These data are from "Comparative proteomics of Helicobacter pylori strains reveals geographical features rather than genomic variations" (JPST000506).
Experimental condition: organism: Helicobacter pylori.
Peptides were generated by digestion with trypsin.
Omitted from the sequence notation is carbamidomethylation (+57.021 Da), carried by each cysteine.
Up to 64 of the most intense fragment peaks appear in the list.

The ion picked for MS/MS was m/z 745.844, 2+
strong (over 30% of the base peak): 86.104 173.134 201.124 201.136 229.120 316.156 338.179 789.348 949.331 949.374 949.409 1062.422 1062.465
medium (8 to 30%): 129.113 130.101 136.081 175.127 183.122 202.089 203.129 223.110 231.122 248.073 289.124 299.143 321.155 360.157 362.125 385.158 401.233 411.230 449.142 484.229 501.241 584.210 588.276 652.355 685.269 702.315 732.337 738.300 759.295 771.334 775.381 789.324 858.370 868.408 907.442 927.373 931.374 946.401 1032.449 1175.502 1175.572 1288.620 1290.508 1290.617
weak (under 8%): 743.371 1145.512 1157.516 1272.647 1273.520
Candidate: SIDLLCSNSYYR
Confidence: very high
Also possible: none in contention
Modified residues: only the fixed ones | Monoisotopic mass: 1489.6871 Da | Backbone bonds with an ion: 9 of 11 | Species: Helicobacter pylori | Neutral mass: 1489.673 Da
Annotation: 129.113 -> imm(R), 173.134 -> a2, 201.124 -> b2, 229.120 -> int. ID, 248.073 -> int. CS, 316.156 -> b3, 321.155 -> y2-NH3, 338.179 -> y2, 411.230 -> b4-H2O, 449.142 -> int. CSNS, 484.229 -> y3-NH3, 501.241 -> y3, 588.276 -> y4, 685.269 -> y5-NH3, 702.315 -> y5, 771.334 -> y6-H2O, 789.348 -> y6, 931.374 -> y7-H2O, 949.374 -> y7, 1062.465 -> y8, 1157.516 -> y9-H2O, 1175.572 -> y9, 1273.520 -> y10-NH3, 1290.617 -> y10